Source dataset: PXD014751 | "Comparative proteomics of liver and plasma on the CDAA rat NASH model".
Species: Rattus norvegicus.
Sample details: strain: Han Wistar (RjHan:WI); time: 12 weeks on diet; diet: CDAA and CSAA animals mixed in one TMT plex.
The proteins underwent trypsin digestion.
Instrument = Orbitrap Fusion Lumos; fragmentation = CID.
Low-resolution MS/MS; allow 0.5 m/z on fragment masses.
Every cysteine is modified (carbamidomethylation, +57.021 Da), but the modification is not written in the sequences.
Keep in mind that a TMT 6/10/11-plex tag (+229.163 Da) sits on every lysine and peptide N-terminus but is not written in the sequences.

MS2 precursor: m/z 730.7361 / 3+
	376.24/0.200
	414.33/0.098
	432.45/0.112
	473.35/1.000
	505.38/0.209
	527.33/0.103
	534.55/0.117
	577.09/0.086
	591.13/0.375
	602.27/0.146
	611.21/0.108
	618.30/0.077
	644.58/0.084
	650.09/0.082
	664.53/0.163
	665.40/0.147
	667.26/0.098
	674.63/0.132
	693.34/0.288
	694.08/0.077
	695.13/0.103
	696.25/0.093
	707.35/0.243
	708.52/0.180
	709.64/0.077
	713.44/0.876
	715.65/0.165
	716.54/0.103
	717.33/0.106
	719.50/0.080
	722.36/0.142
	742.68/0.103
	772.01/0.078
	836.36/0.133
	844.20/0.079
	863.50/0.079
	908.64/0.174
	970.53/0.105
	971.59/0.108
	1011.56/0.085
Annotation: y1 376.24, y6²⁺ 432.45, b8²⁺ 534.55, b9²⁺ 591.13, b10²⁺ 664.53, b11²⁺ 693.34, y4 707.35, b12²⁺ 742.68, y6 863.50, b7 970.53
Top candidate: LPTSDLNPIFGVGNCK, probability 90%
PTMs: only the fixed ones
Chemical formula: C92[13C]8H162N22[15N]2O28S
Calculated monoisotopic mass: 2189.1920 Da
Precursor mass error: -2.5 ppm
Explained intensity: 26%
Cleavages seen: 7 of 15
Protein match: Aldehyde oxidase 3 (Aox3, Q5QE80)
Taxon: Rattus norvegicus
Order taken from the database: L1-N7, G13-C15